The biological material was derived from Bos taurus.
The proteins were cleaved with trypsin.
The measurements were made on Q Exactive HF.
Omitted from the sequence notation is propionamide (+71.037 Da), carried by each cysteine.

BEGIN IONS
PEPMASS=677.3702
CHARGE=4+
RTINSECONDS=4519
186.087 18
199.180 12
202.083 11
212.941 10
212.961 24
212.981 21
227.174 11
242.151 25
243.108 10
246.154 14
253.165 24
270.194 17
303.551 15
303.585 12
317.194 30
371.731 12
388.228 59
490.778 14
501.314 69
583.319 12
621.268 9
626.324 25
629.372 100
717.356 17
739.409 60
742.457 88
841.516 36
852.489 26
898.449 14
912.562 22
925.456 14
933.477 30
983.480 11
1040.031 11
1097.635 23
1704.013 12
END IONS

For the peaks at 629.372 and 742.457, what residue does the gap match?
Peak-to-peak difference 113.085; matches leucine or isoleucine (L/I), residue mass 113.084.

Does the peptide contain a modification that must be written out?
None to report.

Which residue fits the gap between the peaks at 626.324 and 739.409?
A difference of 113.085 is observed; it matches leucine or isoleucine (L/I), residue mass 113.084.

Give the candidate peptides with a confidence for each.
#1 LRPGDSIIQNASNSGVGQAVIQIAAAR, secure, 99%

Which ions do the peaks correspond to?
- y2, 246.15
- y3, 317.19
- y4, 388.23
- y5, 501.31
- y6, 629.37
- y7, 742.46
- y7²⁺, 371.73
- y8, 841.52
- y9, 912.56
- y11, 1097.64
- b2, 270.19
- b6, 626.32
- b7, 739.41
- b8, 852.49
- b9²⁺, 490.78
- b11²⁺, 583.32
- b19²⁺, 933.48
- b2-NH3, 253.17
- int. NA, 186.09
- int. II-CO, 199.18
- int. SN, 202.08
- int. II, 227.17
- int. IQ, 242.15
- int. QN, 243.11

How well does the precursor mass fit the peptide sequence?
Compared with the calculated m/z (677.3716), the error amounts to -2.1 ppm.

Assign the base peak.
The identity of the m/z 629.372 peak is y6: the last 6 residues (QIAAAR), charge 1+.